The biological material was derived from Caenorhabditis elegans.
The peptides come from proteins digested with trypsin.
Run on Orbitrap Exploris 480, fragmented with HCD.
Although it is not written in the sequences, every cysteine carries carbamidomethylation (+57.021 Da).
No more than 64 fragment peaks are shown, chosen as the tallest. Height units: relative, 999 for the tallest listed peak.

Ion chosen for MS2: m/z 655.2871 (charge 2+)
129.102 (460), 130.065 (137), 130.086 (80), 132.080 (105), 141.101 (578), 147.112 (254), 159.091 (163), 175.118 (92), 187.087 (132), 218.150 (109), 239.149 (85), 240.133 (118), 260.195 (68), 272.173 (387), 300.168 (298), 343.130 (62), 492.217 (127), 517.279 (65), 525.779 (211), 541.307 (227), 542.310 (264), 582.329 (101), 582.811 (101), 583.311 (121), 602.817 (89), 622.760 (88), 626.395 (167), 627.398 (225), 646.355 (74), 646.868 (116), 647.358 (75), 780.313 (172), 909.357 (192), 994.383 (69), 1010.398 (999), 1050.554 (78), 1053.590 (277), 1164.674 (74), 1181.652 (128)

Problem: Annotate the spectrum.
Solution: y8 = 1010.40, y1-H2O = 129.10, a2 = 272.17, b2 = 300.17, y1 = 147.11, y7 = 909.36, y6 = 780.31, Imm-W = 159.09, y4 = 492.22, y2 = 218.15, y1-NH3 = 130.09

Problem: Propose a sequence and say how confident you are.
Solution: LWTECQNCAK
Conf.: 99%

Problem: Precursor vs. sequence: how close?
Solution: We calculate m/z 655.2868, so the error is +0.4 ppm.

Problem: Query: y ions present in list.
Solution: y1, y2, y4, y6, y7 and y8.

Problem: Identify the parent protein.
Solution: DNA polymerase delta catalytic subunit (F10C2.4, P90829), residues 1026 to 1035.